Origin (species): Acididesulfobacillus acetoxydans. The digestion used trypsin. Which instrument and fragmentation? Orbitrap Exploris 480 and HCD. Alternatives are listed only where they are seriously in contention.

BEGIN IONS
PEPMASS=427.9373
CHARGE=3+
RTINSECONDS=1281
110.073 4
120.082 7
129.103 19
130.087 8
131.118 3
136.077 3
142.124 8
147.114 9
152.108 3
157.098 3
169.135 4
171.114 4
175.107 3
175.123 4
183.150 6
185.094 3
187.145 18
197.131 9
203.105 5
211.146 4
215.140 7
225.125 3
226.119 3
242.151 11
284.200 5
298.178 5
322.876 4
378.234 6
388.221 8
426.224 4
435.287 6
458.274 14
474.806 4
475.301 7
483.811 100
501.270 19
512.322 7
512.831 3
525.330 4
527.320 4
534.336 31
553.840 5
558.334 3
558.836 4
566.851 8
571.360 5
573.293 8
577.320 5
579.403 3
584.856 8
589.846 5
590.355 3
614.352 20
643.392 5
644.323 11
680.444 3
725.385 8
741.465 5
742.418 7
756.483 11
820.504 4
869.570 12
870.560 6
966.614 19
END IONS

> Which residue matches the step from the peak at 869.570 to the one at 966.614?
A difference of 97.044 is observed; it matches proline (P), residue mass 97.053.

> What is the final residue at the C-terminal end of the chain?
Lysine, written K.

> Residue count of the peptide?
Peptide length = 12 residues.

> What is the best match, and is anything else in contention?
LTTPLIRVPGSK
Est. probability: 0.99

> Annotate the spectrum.
147.11 -> y1+ | 388.22 -> y4+ | 643.39 -> y6+ | 756.48 -> y7+ | 869.57 -> y8+ | 435.29 -> y8++ | 966.61 -> y9+ | 483.81 -> y9++ | 322.88 -> y9+++ | 534.34 -> y10++ | 584.86 -> y11++ | 215.14 -> b2+ | 129.10 -> y1-H2O+ | 130.09 -> y1-NH3+ | 474.81 -> y9-H2O++ | 475.30 -> y9-NH3++ | 525.33 -> y10-H2O++ | 197.13 -> b2-H2O+ | 298.18 -> b3-H2O+ | 187.15 -> a2+ | 183.15 -> internal PL-CO | 185.09 -> internal TT-H2O | 203.11 -> internal TT | 211.15 -> internal PL | 579.40 -> internal PLIRV